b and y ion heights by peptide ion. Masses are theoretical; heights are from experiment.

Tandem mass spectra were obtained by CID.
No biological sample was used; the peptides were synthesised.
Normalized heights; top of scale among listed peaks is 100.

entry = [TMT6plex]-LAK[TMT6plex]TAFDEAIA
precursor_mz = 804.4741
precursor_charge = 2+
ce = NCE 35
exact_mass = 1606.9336
peak_mz;norm. int. (%);assignment
343.254;3;b1
414.291;1;b2
472.321;7;b5^2
545.855;8;b6^2
603.368;70;b7^2
633.351;1;y10^2
665.314;4;y6
667.890;39;b8^2
703.408;100;b9^2
736.351;3;y7
759.950;78;b10^2
771.549;16;b3
872.597;1;b4
943.634;3;b5
1090.703;2;b6
1194.657;1;y9
1205.729;1;b7
1265.694;3;y10
1405.809;2;b9

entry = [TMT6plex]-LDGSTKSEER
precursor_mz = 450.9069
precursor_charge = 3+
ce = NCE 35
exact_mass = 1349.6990
peak_mz;norm. int. (%);assignment
175.119;20;y1
217.106;3;y3^2
304.162;48;y2
324.669;11;y5^2
343.254;10;b1
375.193;14;y6^2
416.242;14;b6^2
418.709;28;y7^2
433.204;100;y3
458.281;51;b2
459.758;13;b7^2
504.733;8;y9^2
515.303;27;b3
520.236;82;y4
524.280;24;b8^2
588.801;11;b9^2
602.335;21;b4
648.331;10;y5
703.382;34;b5
749.379;3;y6
831.477;3;b6

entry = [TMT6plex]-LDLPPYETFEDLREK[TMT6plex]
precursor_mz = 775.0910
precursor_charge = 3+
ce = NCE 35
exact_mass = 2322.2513
peak_mz;norm. int. (%);assignment
331.213;2;y3^2
343.254;8;b1
376.276;12;y1
387.755;60;y4^2
445.269;5;y5^2
458.281;69;b2
505.318;12;y2
571.365;33;b3
583.324;3;y7^2
633.848;22;y8^2
661.419;2;y3
668.418;4;b4
698.370;3;y9^2
765.471;3;b5
779.901;2;y10^2
828.428;15;y11^2
876.954;100;y12^2
889.530;3;y5
909.977;6;b13^2
928.534;5;b6
933.496;93;y13^2
974.499;8;b14^2
991.009;20;y14^2
1018.573;2;y6
1057.577;9;b7
1158.624;2;b8
1165.641;2;y7
1266.689;3;y8
1395.732;2;y9
1434.735;3;b10
1549.762;14;b11
1558.795;1;y10
1655.848;2;y11
1752.901;2;y12

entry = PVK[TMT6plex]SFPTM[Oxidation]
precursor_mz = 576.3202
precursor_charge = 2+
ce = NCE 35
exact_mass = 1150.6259
peak_mz;norm. int. (%);assignment
166.053;3;y1
267.101;7;y2
364.154;73;y3
394.747;4;b5^2
443.273;6;b6^2
478.260;2;y6^2
493.797;11;b7^2
511.222;11;y4
527.794;3;y7^2
554.386;30;b3
598.254;3;y5
641.418;7;b4
788.487;100;b5
885.540;5;b6
955.512;5;y6
986.587;6;b7

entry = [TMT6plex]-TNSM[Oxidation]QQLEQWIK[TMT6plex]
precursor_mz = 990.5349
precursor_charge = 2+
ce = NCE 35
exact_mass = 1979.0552
peak_mz;norm. int. (%);assignment
376.276;100;y1
1045.624;50;y6
1048.529;25;b7
1177.572;50;b8
1305.631;25;b9
1491.710;25;b10
1604.794;50;b11

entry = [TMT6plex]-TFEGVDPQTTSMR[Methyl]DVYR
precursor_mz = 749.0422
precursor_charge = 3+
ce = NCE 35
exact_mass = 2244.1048
peak_mz;norm. int. (%);assignment
331.218;2;b1
437.251;10;y3
478.286;1;b2
552.278;2;y4
607.329;5;b3
664.350;3;b4
684.340;100;y11^2
722.394;2;y5
763.419;4;b5
819.899;4;y14^2
878.446;72;b6
884.420;2;y15^2
904.938;17;b14^2
954.472;3;b15^2
957.954;4;y16^2
1036.004;4;b16^2

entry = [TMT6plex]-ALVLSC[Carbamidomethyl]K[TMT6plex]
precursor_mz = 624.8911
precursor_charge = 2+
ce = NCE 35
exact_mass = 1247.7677
peak_mz;norm. int. (%);assignment
301.207;40;b1
376.276;27;y1
414.291;72;b2
513.360;100;b3
536.306;25;y2
713.476;16;b5
736.422;87;y4
835.491;58;y5
873.507;5;b6
948.575;45;y6

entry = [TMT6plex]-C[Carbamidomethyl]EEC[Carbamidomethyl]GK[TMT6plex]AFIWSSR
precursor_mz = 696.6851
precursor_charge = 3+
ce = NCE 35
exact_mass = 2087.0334
peak_mz;norm. int. (%);assignment
262.151;3;y2
349.183;6;y3
390.201;11;b1
519.243;25;b2
535.262;18;y4
611.802;43;b6^2
640.869;17;y9^2
647.320;51;b7^2
648.346;43;y5
720.885;100;y10^2
777.396;64;b9^2
785.406;49;y11^2
795.415;13;y6
808.317;7;b4
849.927;25;y12^2
865.338;4;b5
866.452;17;y7
870.436;38;b10^2
913.952;17;b11^2
957.468;56;b12^2
1440.702;1;b8

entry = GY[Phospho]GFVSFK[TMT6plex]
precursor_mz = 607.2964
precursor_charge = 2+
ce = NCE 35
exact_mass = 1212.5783
peak_mz;norm. int. (%);assignment
301.058;21;b2
355.226;2;y4^2
358.080;12;b3
376.276;100;y1
428.760;5;y5^2
457.271;4;y6^2
505.148;48;b4
523.344;63;y2
578.786;37;y7^2
610.376;1;y3
691.249;15;b6
709.445;63;y4
838.317;28;b7
856.513;7;y5
913.534;13;y6